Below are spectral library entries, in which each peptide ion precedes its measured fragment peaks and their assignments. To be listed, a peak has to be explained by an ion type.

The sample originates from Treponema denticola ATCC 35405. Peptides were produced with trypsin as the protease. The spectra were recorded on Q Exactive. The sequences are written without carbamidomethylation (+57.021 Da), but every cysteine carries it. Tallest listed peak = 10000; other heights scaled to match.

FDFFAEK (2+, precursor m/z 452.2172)
Masse 120.081, Int. 10000 imm(F)
Masse 129.102, Int. 1820 y1-H2O
Masse 130.086, Int. 895 y1-NH3
Masse 147.113, Int. 1472 y1
Masse 173.092, Int. 145 int. AE-CO
Masse 191.118, Int. 502 int. FA-CO
Masse 201.087, Int. 167 int. AE
Masse 219.113, Int. 419 int. FA
Masse 235.107, Int. 1401 a2
Masse 258.145, Int. 1002 y2-H2O
Masse 263.103, Int. 1133 b2
Masse 267.149, Int. 560 int. FF-CO
Masse 276.155, Int. 466 y2
Masse 295.144, Int. 558 int. FF
Masse 347.192, Int. 979 y3
Masse 348.158, Int. 182 int. FAE
Masse 366.182, Int. 251 int. FFA
Masse 392.160, Int. 111 b3-H2O
Masse 410.171, Int. 545 b3
Masse 481.208, Int. 160 int. DFFA
Masse 494.260, Int. 574 y4
Masse 641.329, Int. 437 y5
Masse 756.355, Int. 371 y6
How sure: 0.99

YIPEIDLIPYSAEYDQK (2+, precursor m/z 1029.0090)
Masse 129.102, Int. 2354 y1-H2O
Masse 130.086, Int. 584 y1-NH3
Masse 136.076, Int. 4777 imm(Y)
Masse 147.113, Int. 1215 y1
Masse 249.160, Int. 3421 a2
Masse 257.160, Int. 866 y2-H2O
Masse 258.145, Int. 1881 y2-NH3
Masse 275.171, Int. 1506 y2
Masse 277.154, Int. 854 b2
Masse 288.118, Int. 656 int. SAE
Masse 330.144, Int. 703 int. PYS-H2O
Masse 340.187, Int. 4620 int. IPE
Masse 342.203, Int. 2036 int. IDL
Masse 348.155, Int. 1384 int. PYS
Masse 390.200, Int. 1153 y3
Masse 419.192, Int. 939 int. PYSA
Masse 455.214, Int. 9648 int. PEID
Masse 548.237, Int. 2175 int. PYSAE
Masse 553.262, Int. 2665 y4
Masse 568.298, Int. 4635 int. PEIDL
Masse 681.382, Int. 916 int. PEIDLI
Masse 682.301, Int. 1169 y5
Masse 711.298, Int. 1180 int. PYSAEY
Masse 731.359, Int. 536 b6
Masse 753.340, Int. 990 y6
Masse 840.371, Int. 1817 y7
Masse 1003.437, Int. 633 y8
Masse 1082.476, Int. 967 y9-H2O
Masse 1083.462, Int. 522 y9-NH3
Masse 1100.489, Int. 10000 y9
Masse 1213.570, Int. 1224 y10
Masse 1441.684, Int. 601 y12
How sure: 0.99

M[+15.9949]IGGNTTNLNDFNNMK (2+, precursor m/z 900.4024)
Masse 120.081, Int. 1403 imm(F)
Masse 129.102, Int. 4404 y1-H2O
Masse 130.086, Int. 1387 y1-NH3
Masse 147.113, Int. 2886 y1
Masse 171.113, Int. 312 int. IG
Masse 197.129, Int. 1281 b2-CH4SO
Masse 198.088, Int. 309 int. NT-H2O
Masse 216.098, Int. 295 int. NT
Masse 228.134, Int. 370 int. NL
Masse 229.094, Int. 1074 int. NN
Masse 233.132, Int. 10000 a2
Masse 254.151, Int. 1212 b3-CH4SO
Masse 261.126, Int. 3037 b2
Masse 278.153, Int. 1198 y2
Masse 318.148, Int. 1604 b3
Masse 375.169, Int. 1204 b4
Masse 377.148, Int. 589 int. NDF
Masse 392.196, Int. 1682 y3
Masse 472.188, Int. 295 b5-NH3
Masse 489.212, Int. 833 b5
Masse 506.241, Int. 1907 y4
Masse 653.306, Int. 2023 y5
Masse 768.337, Int. 1043 y6
Masse 865.350, Int. 569 y7-NH3
Masse 882.374, Int. 2306 y7
Masse 995.463, Int. 1021 y8
Masse 1109.499, Int. 803 y9
Masse 1210.550, Int. 1091 y10
Masse 1311.601, Int. 709 y11
Masse 1522.650, Int. 583 b14
Masse 1539.700, Int. 762 y14
How sure: 0.99